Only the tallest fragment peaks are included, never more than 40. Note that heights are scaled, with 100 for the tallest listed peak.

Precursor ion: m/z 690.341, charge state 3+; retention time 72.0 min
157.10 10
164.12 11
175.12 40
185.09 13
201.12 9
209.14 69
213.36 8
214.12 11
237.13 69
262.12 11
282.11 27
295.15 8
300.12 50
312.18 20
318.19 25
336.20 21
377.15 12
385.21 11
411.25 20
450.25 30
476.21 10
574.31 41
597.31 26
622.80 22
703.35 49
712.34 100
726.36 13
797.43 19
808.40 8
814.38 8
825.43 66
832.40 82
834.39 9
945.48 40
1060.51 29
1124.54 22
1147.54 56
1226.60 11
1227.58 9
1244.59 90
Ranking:
- HVVNFDLPSDIEEYVHR, 0.99
Modified residues: none
Elemental formula: C93H137N25O29
Calculated monoisotopic mass: 2068.0014 Da
Intensity explained: 93%
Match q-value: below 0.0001
From protein: RNA helicase (DPMN_135998, A0A9D4JDD9)
Residues: 638-654
Species: Dreissena polymorpha
Precursor neutral mass: 2068.001 Da
Order not fixed by the main ion series: H1-V2
Interpreted peaks:
157.10 → int(PS-CO)
175.12 → y1
185.09 → int(PS)
209.14 → a2
214.12 → int(VN)
237.13 → b2
262.12 → int(NF)
282.11 → int(PSD-H2O)
295.15 → y2-NH3
300.12 → int(PSD)
312.18 → y2
318.19 → b3-H2O
336.20 → b3
377.15 → int(NFD)
411.25 → y3
450.25 → b4
476.21 → int(VNFD)
574.31 → y4
597.31 → b5
622.80 → y10^2+
703.35 → y5
712.34 → b6
797.43 → a7
808.40 → b7-NH3
814.38 → y6-H2O
825.43 → b7
832.40 → y6
945.48 → y7
1060.51 → y8
1124.54 → b10
1147.54 → y9
1244.59 → y10

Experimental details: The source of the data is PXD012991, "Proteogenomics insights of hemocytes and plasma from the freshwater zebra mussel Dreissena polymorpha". In terms of species, the sample is from Dreissena polymorpha. The proteins had been digested by trypsin. Spectra were acquired on Q Exactive.